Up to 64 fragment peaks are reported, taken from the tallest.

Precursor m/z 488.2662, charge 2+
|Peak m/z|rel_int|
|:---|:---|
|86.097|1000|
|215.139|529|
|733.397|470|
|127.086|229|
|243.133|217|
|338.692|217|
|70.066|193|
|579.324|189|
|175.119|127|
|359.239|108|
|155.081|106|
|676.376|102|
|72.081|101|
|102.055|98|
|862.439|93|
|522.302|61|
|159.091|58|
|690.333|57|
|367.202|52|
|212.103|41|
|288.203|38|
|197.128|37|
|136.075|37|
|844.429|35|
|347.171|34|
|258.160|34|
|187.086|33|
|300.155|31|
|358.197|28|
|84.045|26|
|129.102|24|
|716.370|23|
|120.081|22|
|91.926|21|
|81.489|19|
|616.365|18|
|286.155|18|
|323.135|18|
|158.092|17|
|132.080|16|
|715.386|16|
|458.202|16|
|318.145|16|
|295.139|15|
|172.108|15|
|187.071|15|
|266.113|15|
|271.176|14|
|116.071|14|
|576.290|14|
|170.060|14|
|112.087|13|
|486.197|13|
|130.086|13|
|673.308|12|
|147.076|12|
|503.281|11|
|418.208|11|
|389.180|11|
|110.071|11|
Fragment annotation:
70.066  P immonium
84.045  E-H2O immonium
86.097  L/I immonium
102.055  E immonium
112.087  R-NH3 immonium
127.086  internal GP-CO
136.075  Y immonium
155.081  internal GP
158.092  y1-NH3
175.119  y1
187.071  internal EG
212.103  internal GPG
215.139  a2
243.133  b2
271.176  y2-NH3
288.203  y2
300.155  b3
318.145  internal PGY
338.692  y6²⁺
359.239  y3
367.202  y7²⁺
389.180  internal PGYA
522.302  y4
579.324  y5
676.376  y6
716.370  y7-NH3
733.397  y7
844.429  y8-H2O
862.439  y8
Peptide matches:
#1 LEGPGYALR, probability 99%
PTMs: none; Mass error: -0.7 ppm; Intensity explained: 85%; Taxon: Methanothermobacter thermautotrophicus; Neutral mass: 974.518 Da; Order taken from the database: none

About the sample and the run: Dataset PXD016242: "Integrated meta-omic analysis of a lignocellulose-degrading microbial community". Protein digestion was performed with trypsin. These are HCD spectra acquired on Q Exactive.